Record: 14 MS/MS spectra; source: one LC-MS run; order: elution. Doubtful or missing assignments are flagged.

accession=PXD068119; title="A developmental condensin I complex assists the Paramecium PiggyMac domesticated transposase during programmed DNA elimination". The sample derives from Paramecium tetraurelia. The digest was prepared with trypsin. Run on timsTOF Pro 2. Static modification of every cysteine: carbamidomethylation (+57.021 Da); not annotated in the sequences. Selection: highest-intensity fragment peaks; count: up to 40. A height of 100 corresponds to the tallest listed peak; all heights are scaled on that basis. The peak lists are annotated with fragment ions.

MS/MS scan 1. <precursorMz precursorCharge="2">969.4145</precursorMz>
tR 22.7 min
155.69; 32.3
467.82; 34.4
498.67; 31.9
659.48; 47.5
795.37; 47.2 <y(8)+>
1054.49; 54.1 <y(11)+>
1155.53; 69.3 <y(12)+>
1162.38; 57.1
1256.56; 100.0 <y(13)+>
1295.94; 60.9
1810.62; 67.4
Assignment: AACTDYTTSTACGTSTAAK 0.60 or anything else 0.40

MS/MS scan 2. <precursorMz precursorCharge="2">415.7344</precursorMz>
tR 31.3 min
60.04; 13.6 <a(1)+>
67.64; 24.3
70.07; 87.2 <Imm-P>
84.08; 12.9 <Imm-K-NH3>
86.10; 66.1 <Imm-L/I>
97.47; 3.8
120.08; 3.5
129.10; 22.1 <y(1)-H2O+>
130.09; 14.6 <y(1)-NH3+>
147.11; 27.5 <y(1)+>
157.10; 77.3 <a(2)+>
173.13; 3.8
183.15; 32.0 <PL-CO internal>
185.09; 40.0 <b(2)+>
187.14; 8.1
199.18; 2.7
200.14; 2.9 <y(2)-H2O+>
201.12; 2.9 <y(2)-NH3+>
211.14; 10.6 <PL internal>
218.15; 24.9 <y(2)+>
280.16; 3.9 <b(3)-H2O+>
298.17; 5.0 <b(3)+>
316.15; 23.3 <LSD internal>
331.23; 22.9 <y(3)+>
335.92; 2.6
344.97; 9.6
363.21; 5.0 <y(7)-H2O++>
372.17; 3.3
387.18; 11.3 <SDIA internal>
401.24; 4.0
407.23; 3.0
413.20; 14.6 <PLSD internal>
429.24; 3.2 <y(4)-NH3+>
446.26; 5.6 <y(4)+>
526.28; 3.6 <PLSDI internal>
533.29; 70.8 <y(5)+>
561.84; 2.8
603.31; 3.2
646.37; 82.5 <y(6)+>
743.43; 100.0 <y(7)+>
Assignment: SPLSDIAK 0.99
Chemical formula: C36H63N9O13 | Monoisotopic mass: 829.4545 Da | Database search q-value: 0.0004 | Order taken from the database: none

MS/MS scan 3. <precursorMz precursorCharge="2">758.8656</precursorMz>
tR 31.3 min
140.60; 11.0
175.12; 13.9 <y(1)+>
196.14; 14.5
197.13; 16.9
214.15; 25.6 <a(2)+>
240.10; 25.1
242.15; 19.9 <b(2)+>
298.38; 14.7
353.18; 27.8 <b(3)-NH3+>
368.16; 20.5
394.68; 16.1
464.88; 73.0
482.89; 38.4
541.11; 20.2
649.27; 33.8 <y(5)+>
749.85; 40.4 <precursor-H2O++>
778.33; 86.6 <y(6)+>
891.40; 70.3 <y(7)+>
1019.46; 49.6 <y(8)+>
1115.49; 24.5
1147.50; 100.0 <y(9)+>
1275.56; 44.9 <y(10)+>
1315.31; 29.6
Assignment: QLQQQLEEESER 0.99
Chemical formula: C61H101N19O26 | Monoisotopic mass: 1515.7165 Da | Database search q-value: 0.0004 | Protein: PiggyBac transposable element-derived protein domain-containing protein (GSPATT00016627001, A0DFJ7) | Species: Paramecium tetraurelia | Order taken from the database: Q1-L2, E8-E11

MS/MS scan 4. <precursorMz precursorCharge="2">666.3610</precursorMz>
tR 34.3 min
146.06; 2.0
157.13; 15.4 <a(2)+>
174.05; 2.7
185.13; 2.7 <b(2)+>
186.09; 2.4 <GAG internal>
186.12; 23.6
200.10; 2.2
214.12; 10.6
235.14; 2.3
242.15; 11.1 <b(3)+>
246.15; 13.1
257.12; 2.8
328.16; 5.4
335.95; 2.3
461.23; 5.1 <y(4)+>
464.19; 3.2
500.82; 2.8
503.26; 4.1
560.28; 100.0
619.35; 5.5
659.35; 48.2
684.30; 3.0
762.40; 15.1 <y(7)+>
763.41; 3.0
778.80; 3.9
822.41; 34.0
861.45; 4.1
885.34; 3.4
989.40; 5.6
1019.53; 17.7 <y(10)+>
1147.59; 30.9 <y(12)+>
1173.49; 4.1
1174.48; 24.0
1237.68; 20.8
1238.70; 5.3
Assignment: AIGAGTVSTIGEQK 0.90
Chemical formula: C56H98N16O21 | Monoisotopic mass: 1330.7092 Da | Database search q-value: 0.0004 | Order taken from the database: A1-I2, G5-V7, S8-I10, G11-K14

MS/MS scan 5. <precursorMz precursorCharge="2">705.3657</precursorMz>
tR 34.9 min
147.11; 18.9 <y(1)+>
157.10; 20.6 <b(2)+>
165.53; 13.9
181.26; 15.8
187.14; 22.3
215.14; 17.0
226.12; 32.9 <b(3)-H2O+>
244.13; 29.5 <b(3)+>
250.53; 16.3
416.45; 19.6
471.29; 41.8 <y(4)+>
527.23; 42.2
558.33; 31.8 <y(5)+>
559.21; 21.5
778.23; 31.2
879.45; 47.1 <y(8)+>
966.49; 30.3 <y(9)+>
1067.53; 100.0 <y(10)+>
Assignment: VGSVTSGTYSPNLK 0.99
Chemical formula: C61H100N16O22 | Monoisotopic mass: 1408.7198 Da | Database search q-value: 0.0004 | Protein: Aminomethyltransferase (GSPATT00023186001, A0E3Z6) | Species: Paramecium tetraurelia | Order taken from the database: V1-G2, G7-Y9, P11-L13

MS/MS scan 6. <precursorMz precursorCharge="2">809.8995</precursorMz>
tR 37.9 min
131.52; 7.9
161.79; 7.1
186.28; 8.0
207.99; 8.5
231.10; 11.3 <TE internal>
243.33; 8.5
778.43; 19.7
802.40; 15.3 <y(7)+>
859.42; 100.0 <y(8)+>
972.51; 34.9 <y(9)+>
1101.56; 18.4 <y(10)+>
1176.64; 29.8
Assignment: TSTEVELGPDQTSVR 0.90
Chemical formula: C66H111N19O28 | Monoisotopic mass: 1617.7846 Da | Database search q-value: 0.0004 | Protein: HTH La-type RNA-binding domain-containing protein (GSPATT00020048001, A0DTK0) | Species: Paramecium tetraurelia | Order taken from the database: T1-V5, P9-R15

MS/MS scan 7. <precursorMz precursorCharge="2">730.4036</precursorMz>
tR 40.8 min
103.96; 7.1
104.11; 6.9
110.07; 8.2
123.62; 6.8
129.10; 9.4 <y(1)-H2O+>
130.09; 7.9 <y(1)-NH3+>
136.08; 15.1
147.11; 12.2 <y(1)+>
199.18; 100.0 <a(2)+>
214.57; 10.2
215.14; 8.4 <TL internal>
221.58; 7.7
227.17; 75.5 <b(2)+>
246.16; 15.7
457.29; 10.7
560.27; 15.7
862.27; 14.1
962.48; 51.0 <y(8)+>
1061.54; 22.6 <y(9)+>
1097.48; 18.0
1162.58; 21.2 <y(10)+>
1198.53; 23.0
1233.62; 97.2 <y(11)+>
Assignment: ILATVEQQTLSEK 0.90
Chemical formula: C63H110N16O23 | Monoisotopic mass: 1458.7930 Da | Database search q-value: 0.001 | Protein: Large ribosomal subunit protein bL21m (GSPATT00004337001, A0BCH6) | Species: Paramecium tetraurelia | Order taken from the database: E6-E12

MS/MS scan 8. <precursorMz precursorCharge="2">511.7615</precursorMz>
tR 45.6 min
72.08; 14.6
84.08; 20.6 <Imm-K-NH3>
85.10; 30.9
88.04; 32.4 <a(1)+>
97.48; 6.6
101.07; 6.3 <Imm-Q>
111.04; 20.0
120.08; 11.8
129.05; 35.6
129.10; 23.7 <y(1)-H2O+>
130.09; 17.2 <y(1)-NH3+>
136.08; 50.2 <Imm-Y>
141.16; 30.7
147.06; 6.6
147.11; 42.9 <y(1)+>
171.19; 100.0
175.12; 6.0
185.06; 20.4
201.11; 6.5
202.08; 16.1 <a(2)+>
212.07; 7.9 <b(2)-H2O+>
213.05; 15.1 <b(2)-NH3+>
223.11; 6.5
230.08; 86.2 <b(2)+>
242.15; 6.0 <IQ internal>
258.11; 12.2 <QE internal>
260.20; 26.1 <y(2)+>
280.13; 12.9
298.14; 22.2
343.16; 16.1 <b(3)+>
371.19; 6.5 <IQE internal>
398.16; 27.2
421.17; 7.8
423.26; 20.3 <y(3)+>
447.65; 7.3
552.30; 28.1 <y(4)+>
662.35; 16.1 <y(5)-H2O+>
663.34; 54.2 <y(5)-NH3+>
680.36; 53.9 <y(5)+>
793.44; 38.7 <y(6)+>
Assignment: DNIQEYLK 0.99
Chemical formula: C45H71N11O16 | Monoisotopic mass: 1021.5080 Da | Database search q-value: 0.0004 | Order taken from the database: D1-N2

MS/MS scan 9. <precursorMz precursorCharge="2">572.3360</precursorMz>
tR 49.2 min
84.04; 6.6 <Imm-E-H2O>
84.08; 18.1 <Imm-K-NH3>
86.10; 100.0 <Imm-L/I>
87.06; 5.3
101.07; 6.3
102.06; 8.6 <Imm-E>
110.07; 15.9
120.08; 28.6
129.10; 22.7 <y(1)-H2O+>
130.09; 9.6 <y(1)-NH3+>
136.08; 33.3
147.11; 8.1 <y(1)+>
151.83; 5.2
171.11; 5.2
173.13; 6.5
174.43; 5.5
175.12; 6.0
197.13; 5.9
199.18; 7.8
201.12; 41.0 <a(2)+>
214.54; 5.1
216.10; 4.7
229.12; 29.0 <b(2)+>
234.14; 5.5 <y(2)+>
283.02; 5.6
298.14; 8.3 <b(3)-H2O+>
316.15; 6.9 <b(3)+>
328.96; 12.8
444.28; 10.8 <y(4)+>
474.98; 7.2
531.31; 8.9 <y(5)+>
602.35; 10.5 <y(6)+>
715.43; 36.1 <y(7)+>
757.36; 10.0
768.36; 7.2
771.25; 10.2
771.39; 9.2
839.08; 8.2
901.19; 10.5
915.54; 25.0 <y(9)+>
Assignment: VESLLASPISK 0.99
Chemical formula: C51H90N12O17 | Monoisotopic mass: 1142.6547 Da | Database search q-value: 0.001 | Protein: RNA helicase (GSPATT00022180001, A0E144) | Species: Paramecium tetraurelia | Order taken from the database: V1-E2, P8-I9

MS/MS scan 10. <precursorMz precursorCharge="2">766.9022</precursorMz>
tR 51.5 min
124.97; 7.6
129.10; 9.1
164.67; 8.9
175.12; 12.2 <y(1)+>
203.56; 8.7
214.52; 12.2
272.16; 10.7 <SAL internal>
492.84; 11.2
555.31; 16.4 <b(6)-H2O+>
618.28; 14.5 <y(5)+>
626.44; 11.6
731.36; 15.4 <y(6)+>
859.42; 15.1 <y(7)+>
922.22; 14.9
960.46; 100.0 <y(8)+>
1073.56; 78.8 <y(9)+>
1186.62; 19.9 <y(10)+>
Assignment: STSALLTQIDEAQR 0.99
Chemical formula: C63H109N19O25 | Monoisotopic mass: 1531.7842 Da | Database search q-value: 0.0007 | Protein: Uncharacterized protein (GSPATT00031027001, A0BQI1) | Species: Paramecium tetraurelia | Order taken from the database: S1-A4, D10-Q13

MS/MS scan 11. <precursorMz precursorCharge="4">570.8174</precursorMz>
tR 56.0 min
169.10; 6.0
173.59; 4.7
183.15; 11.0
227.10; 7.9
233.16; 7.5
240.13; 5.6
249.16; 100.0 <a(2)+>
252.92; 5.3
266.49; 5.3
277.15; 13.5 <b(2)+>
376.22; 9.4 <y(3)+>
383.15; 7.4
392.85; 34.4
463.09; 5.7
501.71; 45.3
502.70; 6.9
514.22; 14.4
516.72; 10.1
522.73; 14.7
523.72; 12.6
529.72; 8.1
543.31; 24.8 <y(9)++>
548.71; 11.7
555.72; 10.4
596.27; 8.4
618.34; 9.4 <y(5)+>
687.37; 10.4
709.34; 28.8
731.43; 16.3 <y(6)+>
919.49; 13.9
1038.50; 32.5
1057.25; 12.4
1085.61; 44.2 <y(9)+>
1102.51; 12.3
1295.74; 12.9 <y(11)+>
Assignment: YILTEEHVPIPEKIEITQK 0.90
Chemical formula: C105H170N24O32 | Monoisotopic mass: 2279.2413 Da | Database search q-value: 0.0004 | Order taken from the database: Y1-I2, L3-V8, P9-I10, P11-K13, E15-I16, T17-K19

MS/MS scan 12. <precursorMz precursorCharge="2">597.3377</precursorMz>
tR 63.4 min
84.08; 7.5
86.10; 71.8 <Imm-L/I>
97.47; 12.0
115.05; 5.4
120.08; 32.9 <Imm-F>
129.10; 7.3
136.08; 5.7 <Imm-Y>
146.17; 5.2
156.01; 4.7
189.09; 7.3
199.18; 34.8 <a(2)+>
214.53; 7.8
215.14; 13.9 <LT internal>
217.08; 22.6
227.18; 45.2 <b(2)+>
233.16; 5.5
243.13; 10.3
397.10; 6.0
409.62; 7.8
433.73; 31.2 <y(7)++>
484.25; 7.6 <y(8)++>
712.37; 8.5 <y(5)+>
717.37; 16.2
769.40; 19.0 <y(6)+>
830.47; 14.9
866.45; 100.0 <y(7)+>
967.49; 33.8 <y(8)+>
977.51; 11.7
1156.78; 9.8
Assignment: ILTPGYNIFR 0.90
Chemical formula: C57H88N14O14 | Monoisotopic mass: 1192.6604 Da | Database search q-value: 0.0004 | Order taken from the database: Y6-R10

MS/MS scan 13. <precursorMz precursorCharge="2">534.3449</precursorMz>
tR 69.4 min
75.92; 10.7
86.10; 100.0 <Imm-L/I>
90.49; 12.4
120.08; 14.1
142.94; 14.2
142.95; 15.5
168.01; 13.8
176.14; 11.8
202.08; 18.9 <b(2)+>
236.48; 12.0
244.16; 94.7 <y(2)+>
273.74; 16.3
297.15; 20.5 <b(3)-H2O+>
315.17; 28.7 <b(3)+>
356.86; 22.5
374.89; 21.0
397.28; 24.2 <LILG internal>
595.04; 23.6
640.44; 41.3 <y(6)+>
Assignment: NSLILGLIPK 0.45 or NSLIIGLIPK 0.45
I/L variants: identical fragment masses.

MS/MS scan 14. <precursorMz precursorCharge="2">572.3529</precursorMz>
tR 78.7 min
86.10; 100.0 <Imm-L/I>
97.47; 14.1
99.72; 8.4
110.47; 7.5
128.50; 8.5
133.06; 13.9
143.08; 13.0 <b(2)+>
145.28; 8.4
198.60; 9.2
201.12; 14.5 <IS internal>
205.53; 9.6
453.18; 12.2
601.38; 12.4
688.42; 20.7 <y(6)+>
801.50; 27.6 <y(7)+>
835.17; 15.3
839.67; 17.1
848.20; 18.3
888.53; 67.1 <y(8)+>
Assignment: AAISLLDSIIK 0.90
Chemical formula: C52H94N12O16 | Monoisotopic mass: 1142.6911 Da | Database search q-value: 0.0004 | Protein: Condensin complex subunit 1 C-terminal domain-containing protein (GSPATT00015029001, A0DAQ5) | Species: Paramecium tetraurelia | Order taken from the database: L6-K11